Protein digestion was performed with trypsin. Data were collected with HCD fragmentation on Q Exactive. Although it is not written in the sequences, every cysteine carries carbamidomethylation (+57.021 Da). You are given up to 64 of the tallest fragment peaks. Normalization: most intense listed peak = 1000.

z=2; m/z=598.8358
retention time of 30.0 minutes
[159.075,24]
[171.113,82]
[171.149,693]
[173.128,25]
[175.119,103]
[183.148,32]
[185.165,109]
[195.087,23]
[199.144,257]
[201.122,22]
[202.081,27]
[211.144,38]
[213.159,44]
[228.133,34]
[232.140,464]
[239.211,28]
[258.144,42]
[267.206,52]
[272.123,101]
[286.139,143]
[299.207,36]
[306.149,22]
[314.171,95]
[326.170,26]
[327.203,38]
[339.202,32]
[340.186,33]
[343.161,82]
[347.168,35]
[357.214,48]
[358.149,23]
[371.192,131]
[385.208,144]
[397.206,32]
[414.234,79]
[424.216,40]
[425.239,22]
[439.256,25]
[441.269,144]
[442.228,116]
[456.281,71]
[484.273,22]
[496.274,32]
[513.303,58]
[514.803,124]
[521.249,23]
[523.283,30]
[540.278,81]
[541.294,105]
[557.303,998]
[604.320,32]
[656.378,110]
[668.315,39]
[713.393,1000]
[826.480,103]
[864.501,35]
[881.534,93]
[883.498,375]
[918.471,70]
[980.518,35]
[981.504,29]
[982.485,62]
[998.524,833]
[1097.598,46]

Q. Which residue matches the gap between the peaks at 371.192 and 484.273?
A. A difference of 113.081 is observed; it matches leucine or isoleucine (L/I), residue mass 113.084.

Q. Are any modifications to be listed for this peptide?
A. No, none.

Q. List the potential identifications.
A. VVDGLGVPIDGR (secure, 99%)

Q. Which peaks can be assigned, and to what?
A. 713.39 y7, 557.30 y5, 998.52 y10, 171.15 a2, 232.14 y2, 883.50 y9, 199.14 b2, 385.21 internal VDGL, 286.14 internal DGL, 371.19 b4, 656.38 y6, 541.29 b6, 175.12 y1, 826.48 y8, 272.12 internal VDG, 314.17 b3, 343.16 internal DGLG, 171.11 internal GL, 540.28 y5-NH3, 456.28 a5, 513.30 a6, 1097.60 y11, 211.14 internal PI, 327.20 internal GLGV, 980.52 y10-H2O, 347.17 y3, 228.13 internal GLG, 183.15 internal PI-CO, 523.28 b6-H2O, 981.50 y10-NH3, 326.17 internal PID, 484.27 b5, 425.24 internal VPID

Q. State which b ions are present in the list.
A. b2, b3, b4, b5 and b6.

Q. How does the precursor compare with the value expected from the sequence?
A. With a calculated m/z of 598.8353, the error comes to +0.8 ppm.